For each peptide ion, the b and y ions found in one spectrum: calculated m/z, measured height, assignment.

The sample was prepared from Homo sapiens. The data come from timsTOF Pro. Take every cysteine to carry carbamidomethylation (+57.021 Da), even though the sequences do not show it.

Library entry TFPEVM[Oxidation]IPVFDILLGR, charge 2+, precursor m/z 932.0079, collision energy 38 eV
345.224 914 y3
346.176 680 b3
475.219 106 b4
571.393 999 y5
574.287 500 b5
686.420 882 y6
721.323 712 b6
834.407 563 b7
931.459 978 b8
1029.609 542 y9
1142.693 521 y10
1289.729 468 y11

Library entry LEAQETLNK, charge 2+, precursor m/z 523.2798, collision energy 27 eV
243.134 80 b2
442.230 406 b4
475.287 392 y4
571.272 584 b5
604.330 277 y5
732.389 268 y6
785.404 40 b7
803.426 999 y7
932.468 254 y8

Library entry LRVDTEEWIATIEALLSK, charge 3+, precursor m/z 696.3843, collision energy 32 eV
571.796 977 b9 2+
607.314 999 b10 2+
660.393 343 y6
773.477 291 y7
843.421 581 b7
874.524 574 y8
945.562 611 y9
1029.500 581 b8

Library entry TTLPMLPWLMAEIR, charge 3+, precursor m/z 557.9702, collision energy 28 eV
413.239 999 b4
544.280 660 b5
619.323 644 y5
732.407 743 y6
1015.539 421 y8

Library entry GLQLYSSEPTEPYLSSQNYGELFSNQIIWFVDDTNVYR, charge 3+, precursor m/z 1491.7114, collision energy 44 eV
551.294 819 y4
652.341 450 y5
878.425 197 b8
882.395 917 y7
935.460 999 y15 2+
1008.994 770 y16 2+
1128.532 483 y9
1158.568 770 y19 2+
1314.611 459 y10
1634.783 679 y27 2+

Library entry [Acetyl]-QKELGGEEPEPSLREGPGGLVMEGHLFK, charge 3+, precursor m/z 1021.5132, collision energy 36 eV
428.214 863 b3
431.218 965 y7 2+
541.298 372 b4
813.925 517 y15 2+
913.426 593 b8
938.458 262 b17 2+
1130.603 178 y10
1204.599 914 y22 2+
1236.574 999 b11
1261.621 517 y24 2+
1318.163 576 y25 2+

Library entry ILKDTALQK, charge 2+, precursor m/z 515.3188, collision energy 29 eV
388.255 475 y3
642.382 310 b6
675.367 999 y6
803.462 923 y7
883.525 276 b8
916.546 420 y8

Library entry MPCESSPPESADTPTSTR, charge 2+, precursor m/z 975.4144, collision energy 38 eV
662.347 537 y6
692.238 999 b6
777.374 253 y7
935.443 202 y9
1258.591 435 y12
1432.655 334 y14

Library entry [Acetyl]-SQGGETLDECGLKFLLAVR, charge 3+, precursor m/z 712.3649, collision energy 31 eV
345.224 999 y3
458.309 242 y4
571.393 694 y5
602.242 325 b6
715.326 107 b7
782.851 441 b14 2+
830.353 402 b8
839.393 354 b15 2+
895.935 461 b16 2+
959.395 281 b9

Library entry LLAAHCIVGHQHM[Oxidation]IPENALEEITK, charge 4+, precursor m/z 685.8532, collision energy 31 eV
227.175 258 b2
248.160 333 y2
366.711 446 y6 2+
490.287 170 y4
572.298 459 y10 2+
619.330 999 y5
669.348 229 b12 2+
732.414 189 y6
742.866 346 b13 2+
770.887 258 y13 2+
799.408 264 b14 2+
803.451 179 y7
878.492 280 b8
903.446 286 y15 2+
912.456 349 b16 2+
917.494 468 y8
931.957 342 y16 2+
969.477 242 b17 2+
981.491 189 y17 2+
1004.996 28 b18 2+
1046.536 135 y9
1143.589 38 y10
1186.578 198 y20 2+

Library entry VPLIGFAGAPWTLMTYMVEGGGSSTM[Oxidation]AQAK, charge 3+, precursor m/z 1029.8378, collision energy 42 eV
627.386 742 b6
826.482 752 b9
896.414 779 y9
953.436 330 y10
1010.457 422 y11
1139.500 999 y12

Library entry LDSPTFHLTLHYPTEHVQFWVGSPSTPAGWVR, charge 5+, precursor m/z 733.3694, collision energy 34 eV
316.150 999 b3
343.193 793 y6 2+
460.267 200 y3
517.288 688 y4
588.325 411 y5
631.830 787 b11 2+
685.378 917 y6
713.362 364 b12 2+
761.888 570 b13 2+
786.426 594 y7
873.458 594 y8
876.933 335 b15 2+
970.510 306 y9
1114.564 135 y11
1213.632 458 y12

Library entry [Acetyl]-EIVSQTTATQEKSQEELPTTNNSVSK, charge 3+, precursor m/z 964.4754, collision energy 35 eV
659.828 999 y12 2+
723.360 650 b13 2+
787.389 369 b14 2+
831.421 778 y15 2+
895.942 677 y16 2+
916.431 664 b16 2+
947.479 684 y9
1046.014 557 y19 2+
1101.542 523 b10

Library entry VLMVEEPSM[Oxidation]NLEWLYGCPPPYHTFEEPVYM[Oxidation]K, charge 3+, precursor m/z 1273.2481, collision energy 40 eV
443.269 612 b4
572.311 623 b5
701.354 999 b6
1259.601 849 b11
1296.593 601 y10
1559.195 591 y25 2+